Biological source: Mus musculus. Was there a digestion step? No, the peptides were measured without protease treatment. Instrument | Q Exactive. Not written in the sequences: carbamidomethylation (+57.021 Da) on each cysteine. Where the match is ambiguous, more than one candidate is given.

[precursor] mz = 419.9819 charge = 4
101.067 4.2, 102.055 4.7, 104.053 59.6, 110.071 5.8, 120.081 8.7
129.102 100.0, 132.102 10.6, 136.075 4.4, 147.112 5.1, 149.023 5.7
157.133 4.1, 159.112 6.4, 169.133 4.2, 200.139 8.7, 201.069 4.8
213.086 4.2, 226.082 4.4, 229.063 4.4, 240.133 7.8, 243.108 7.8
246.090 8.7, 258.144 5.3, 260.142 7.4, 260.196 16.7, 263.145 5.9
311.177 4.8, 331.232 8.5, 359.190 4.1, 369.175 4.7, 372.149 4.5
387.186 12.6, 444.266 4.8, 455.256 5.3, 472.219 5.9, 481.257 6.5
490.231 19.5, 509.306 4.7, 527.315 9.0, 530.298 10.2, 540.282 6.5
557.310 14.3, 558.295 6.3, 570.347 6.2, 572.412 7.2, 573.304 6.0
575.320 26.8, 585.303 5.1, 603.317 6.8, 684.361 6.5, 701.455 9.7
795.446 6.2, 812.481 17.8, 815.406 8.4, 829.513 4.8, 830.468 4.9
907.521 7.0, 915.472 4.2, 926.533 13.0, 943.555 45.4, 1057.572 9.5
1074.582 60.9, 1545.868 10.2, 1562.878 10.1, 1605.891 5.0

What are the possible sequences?
MKETIMNQEKLAKL (very strong)

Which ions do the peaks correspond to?
y1 +L at 132.102, y2 +K at 260.196, y3 +A at 331.232, y5 +KL at 572.412, y6 +E at 701.455, y7 +Q at 829.513, y8 +N at 943.555, y13 at 1545.868, b2 +MK at 260.142, b4 +ET at 490.231, b5 +I at 603.317, y7-NH3 at 812.481, y8-NH3 at 926.533, y9-NH3 at 1057.572, b4-H2O at 472.219, b5-H2O at 585.303, a5 at 575.320, internal AK at 200.139, internal KE-H2O at 240.133, internal NQ at 243.108, internal MN at 246.090, internal KE at 258.144, internal KET at 359.190, internal NQE at 372.149, immonium E at 102.055, immonium M at 104.053

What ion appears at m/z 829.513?
The peak at m/z 829.513 is assigned to y7, which represents the last 7 residues (QEKLAKL), charge 1+.

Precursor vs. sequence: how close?
The m/z calculates to 419.9823, so the error is -1.0 ppm.

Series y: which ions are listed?
y1, y2, y3, y5, y6, y7, y8 and y13.

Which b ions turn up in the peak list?
b2, b4 and b5.